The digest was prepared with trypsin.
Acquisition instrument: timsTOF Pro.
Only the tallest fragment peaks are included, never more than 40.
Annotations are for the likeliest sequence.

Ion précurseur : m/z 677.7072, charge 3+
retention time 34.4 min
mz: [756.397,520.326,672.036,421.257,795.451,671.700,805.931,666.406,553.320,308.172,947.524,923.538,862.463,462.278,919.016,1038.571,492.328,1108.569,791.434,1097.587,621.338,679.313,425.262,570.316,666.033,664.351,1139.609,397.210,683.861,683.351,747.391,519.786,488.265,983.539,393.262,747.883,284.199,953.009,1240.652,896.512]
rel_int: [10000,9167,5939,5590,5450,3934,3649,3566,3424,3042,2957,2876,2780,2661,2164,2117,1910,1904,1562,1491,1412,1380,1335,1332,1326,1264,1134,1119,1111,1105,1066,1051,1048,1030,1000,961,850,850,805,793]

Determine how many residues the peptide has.
The peptide has 18 residues.

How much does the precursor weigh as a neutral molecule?
Using (m/z − 1.00728) × 3, the mass is 2030.100 Da.

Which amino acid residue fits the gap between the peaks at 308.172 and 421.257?
The gap comes to 113.085. The residue that fits is leucine or isoleucine (L/I), residue mass 113.084.

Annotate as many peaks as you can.
425.262 -> y3 | 553.320 -> y4 | 666.406 -> y5 | 795.451 -> y6 | 923.538 -> y7 | 462.278 -> y7^2+ | 1038.571 -> y8 | 519.786 -> y8^2+ | 1139.609 -> y9 | 570.316 -> y9^2+ | 1240.652 -> y10 | 664.351 -> y11^2+ | 756.397 -> y13^2+ | 805.931 -> y14^2+ | 862.463 -> y15^2+ | 919.016 -> y16^2+ | 947.524 -> y17^2+ | 308.172 -> b3 | 421.257 -> b4 | 520.326 -> b5 | 791.434 -> b8 | 1108.569 -> b11 | 683.351 -> b13^2+ | 747.391 -> y13-18^2+ | 747.883 -> y13-17^2+ | 488.265 -> b10-18^2+ | 393.262 -> a4 | 492.328 -> a5 | 671.700 -> parent-18^3+ | 672.036 -> parent-17^3+ | 284.199 -> int(GLL)

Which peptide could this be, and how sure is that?
HGLLVPSSTTDKELQHIR
Match confidence: 99%

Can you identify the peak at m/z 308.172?
The annotation at m/z 308.172 is b3, which stands for the first 3 residues (HGL), charge 1+.